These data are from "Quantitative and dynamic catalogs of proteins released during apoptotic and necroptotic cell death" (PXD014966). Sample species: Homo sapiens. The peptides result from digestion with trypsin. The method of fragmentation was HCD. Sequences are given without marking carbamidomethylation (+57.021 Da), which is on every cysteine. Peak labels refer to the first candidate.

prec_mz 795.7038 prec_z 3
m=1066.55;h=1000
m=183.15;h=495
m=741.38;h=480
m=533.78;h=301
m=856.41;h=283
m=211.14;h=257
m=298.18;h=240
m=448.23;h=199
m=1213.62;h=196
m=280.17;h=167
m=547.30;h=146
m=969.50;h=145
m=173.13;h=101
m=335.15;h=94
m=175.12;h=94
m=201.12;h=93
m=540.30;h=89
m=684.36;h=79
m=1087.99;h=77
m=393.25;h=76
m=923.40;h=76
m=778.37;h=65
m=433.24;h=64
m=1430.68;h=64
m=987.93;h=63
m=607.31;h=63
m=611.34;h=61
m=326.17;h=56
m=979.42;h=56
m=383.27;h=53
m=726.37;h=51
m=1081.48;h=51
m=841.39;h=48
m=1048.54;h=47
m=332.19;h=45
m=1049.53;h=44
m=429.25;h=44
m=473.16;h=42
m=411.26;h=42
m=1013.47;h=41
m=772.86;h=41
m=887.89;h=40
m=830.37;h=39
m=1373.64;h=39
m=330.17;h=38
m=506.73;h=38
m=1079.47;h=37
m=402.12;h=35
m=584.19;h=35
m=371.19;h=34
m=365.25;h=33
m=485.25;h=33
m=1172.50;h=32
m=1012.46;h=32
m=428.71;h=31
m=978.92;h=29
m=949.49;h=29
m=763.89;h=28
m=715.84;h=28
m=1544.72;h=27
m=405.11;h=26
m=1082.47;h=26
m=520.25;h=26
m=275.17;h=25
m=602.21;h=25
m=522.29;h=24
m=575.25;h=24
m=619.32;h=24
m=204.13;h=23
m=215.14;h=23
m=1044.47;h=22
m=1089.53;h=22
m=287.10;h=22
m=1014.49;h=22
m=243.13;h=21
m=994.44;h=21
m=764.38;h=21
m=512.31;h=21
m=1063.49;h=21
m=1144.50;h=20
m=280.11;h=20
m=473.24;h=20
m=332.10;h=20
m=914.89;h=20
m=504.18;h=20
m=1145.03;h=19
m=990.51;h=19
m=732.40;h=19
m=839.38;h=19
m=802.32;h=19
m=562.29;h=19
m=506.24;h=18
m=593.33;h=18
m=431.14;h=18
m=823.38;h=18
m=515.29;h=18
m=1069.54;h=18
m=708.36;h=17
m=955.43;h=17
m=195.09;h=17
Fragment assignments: y1 at 175.12, y2 at 335.15, y3 at 448.23, y4 at 547.30, y5 at 684.36, y6 at 741.38, y6++ at 371.19, y7 at 856.41, y7++ at 428.71, y8 at 969.50, y8++ at 485.25, y9 at 1066.55, y9++ at 533.78, y10 at 1213.62, y10++ at 607.31, y11 at 1373.64, y12 at 1430.68, y12++ at 715.84, y13 at 1544.72, y13++ at 772.86, y14++ at 830.37, y15++ at 887.89, y16++ at 923.40, y17++ at 987.93, y18++ at 1044.47, y19++ at 1087.99, b2 at 211.14, b3 at 298.18, b4 at 411.26, b5 at 540.30, b6 at 611.34, b7 at 726.37, b8 at 841.39, b9 at 955.43, b10 at 1012.46, b11 at 1172.50, y7-NH3 at 839.38, y9-H2O at 1048.54, y9-NH3 at 1049.53, y16-NH3++ at 914.89, y17-H2O++ at 978.92, y17-NH3++ at 979.42, y19-NH3++ at 1079.47, b3-H2O at 280.17, b4-H2O at 393.25, b5-H2O at 522.29, b6-H2O at 593.33, b7-H2O at 708.36, b8-H2O at 823.38, b10-H2O at 994.44, a2 at 183.15, a4 at 383.27, a5 at 512.31, int. LS-CO at 173.13, int. GH at 195.09, int. LS at 201.12, int. IE-CO at 215.14, int. IE at 243.13, int. DNG at 287.10, int. PLD at 326.17, int. SIE at 330.17, int. NGC at 332.10, int. DDNG at 402.12, int. EADD at 431.14, int. FPLD at 473.24, int. PLDGH at 520.25, int. PLDGHV at 619.32
Likeliest peptide: PLSIEADDNGCFPLDGHVLCR
Assignment confidence: 99%
Other possibilities: n/a
Mods: only the fixed ones
Error: +0.3 ppm
Explained intensity: 87%
Bond coverage: 19 of 20
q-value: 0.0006
Protein: Zyxin (ZYX, Q15942)
Protein positions: 543-563
Residues the ladder does not order: P1-L2